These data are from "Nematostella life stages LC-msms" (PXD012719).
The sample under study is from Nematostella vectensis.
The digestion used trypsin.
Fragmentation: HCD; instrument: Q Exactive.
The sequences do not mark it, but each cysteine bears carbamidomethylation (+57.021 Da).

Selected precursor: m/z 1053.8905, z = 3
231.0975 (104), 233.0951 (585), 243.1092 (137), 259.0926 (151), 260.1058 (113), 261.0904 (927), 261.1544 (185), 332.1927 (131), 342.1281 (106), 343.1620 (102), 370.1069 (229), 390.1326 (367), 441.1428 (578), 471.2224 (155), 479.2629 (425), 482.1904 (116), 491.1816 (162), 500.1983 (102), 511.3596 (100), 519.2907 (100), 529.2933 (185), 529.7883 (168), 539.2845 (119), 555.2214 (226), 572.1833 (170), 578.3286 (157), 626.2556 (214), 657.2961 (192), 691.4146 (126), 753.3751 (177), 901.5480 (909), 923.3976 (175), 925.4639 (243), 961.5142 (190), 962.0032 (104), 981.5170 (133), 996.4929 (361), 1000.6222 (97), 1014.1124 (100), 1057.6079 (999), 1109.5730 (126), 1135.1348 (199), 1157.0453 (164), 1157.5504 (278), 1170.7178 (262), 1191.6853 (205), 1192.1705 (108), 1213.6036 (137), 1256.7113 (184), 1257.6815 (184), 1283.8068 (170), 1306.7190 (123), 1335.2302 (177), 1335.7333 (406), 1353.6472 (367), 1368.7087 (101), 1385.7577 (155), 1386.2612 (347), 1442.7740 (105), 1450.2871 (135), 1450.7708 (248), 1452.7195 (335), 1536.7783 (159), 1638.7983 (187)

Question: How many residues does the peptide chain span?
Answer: It has 28 residues.

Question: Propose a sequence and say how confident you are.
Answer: MEETGTELDELLEEEKLIGVPLLVFANK, 90%

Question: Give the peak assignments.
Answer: 261.1544 [y(2)] | 332.1927 [y(3)] | 479.2629 [y(4)] | 578.3286 [y(5)] | 691.4146 [y(6)] | 901.5480 [y(8)] | 1000.6222 [y(9)] | 1170.7178 [y(11)] | 1283.8068 [y(12)] | 1135.1348 [y(20)^2] | 1191.6853 [y(21)^2] | 1306.7190 [y(23)^2] | 1335.2302 [y(24)^2] | 1385.7577 [y(25)^2] | 1450.2871 [y(26)^2] | 261.0904 [b(2)] | 390.1326 [b(3)] | 491.1816 [b(4)] | 233.0951 [a(2)] | 1335.7333 [y(24)^2 iso1] | 1386.2612 [y(25)^2 iso1]

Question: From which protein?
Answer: ADP-ribosylation factor-like protein 3 (NEMVEDRAFT_v1g218041, A7SVC4), residues 101 to 128.